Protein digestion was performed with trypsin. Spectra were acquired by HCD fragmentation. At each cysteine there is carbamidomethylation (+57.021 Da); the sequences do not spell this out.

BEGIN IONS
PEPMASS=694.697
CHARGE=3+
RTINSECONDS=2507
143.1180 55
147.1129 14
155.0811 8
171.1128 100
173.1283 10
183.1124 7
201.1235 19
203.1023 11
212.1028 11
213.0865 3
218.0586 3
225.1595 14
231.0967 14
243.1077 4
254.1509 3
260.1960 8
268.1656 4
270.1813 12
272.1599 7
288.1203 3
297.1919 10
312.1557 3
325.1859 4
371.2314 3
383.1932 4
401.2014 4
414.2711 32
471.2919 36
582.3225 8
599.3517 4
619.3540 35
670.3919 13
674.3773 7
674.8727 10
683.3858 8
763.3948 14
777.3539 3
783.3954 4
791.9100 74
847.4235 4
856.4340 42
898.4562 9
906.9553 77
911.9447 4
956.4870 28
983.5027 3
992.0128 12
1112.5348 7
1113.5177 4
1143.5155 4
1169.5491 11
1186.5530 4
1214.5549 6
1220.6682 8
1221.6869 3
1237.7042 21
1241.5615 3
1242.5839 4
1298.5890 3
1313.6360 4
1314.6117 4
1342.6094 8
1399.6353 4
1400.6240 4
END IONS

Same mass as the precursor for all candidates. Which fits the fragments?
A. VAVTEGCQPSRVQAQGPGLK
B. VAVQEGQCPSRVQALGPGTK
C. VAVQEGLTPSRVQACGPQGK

A, that is, VAVTEGCQPSRVQAQGPGLK. Looking at matched b and y ions, we get 19 for A, 6 for B and 9 for C.

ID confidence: 0.99
Labelled peaks: 143.1180 = a2, 147.1129 = y1, 155.0811 = int. GP, 171.1128 = b2, 173.1283 = int. VT-CO, 183.1124 = int. VT-H2O, 201.1235 = int. VT, 203.1023 = int. TE-CO, 212.1028 = int. GPG, 213.0865 = int. TE-H2O, 218.0586 = int. GC, 231.0967 = int. TE, 254.1509 = int. AVT-H2O, 260.1960 = y2, 268.1656 = int. PGL, 270.1813 = b3, 272.1599 = int. AVT, 288.1203 = int. TEG, 325.1859 = int. GPGL, 371.2314 = b4, 401.2014 = int. AVTE, 414.2711 = y4, 471.2919 = y5, 582.3225 = y6-NH3, 599.3517 = y6, 619.3540 = y12++, 670.3919 = y7, 674.3773 = y13-H2O++, 674.8727 = y13-NH3++, 683.3858 = y13++, 763.3948 = y14++, 783.3954 = y15-NH3++, 791.9100 = y15++, 847.4235 = y16-H2O++, 856.4340 = y16++, 906.9553 = y17++, 911.9447 = b18++, 956.4870 = y18++, 983.5027 = y19-NH3++, 992.0128 = y19++, 1220.6682 = y12-NH3, 1237.7042 = y12